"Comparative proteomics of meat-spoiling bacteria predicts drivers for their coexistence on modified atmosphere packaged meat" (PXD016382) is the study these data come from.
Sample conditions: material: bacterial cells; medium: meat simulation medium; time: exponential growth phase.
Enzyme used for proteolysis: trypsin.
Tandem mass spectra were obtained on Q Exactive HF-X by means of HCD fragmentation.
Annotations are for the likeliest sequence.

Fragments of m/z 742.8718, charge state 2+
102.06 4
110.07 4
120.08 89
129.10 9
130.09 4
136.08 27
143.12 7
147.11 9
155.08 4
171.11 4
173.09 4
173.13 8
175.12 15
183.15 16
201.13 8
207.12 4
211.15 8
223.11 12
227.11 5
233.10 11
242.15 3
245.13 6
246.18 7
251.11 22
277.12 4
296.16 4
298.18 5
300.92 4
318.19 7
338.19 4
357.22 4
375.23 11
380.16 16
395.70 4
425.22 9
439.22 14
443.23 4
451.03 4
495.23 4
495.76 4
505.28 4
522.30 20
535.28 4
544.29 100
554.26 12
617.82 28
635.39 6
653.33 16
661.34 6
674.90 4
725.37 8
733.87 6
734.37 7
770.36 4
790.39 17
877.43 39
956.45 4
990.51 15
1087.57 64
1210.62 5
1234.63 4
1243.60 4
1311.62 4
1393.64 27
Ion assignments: y9++ 544.29; imm(F) 120.08; y9 1087.57; y7 877.43; y10++ 617.82; imm(Y) 136.08; b2 251.11; y6 790.39; b3-H2O 380.16; internal PI-CO 183.15; y5 653.33; y1 175.12; y8 990.51; y7++ 439.22; a2 223.11; y4 554.26; b2-H2O 233.10; y3 425.22; internal IS-CO 173.13; internal IS 201.13; internal PI 211.15; internal FP 245.13; y11++ 661.34; prec-H2O++ 733.87; internal PIS 298.18; b4 495.23; y10 1234.63; y2 338.19; y9-H2O++ 535.28; imm(H) 110.07; y6++ 395.70; imm(E) 102.06; y8++ 495.76
Ranked matches:
  YSFPISHVESYR (very strong)
Modified residues: none
Molecular formula: C69H97N17O20
Mass error: +13.1 ppm
Bonds covered: 11 of 11
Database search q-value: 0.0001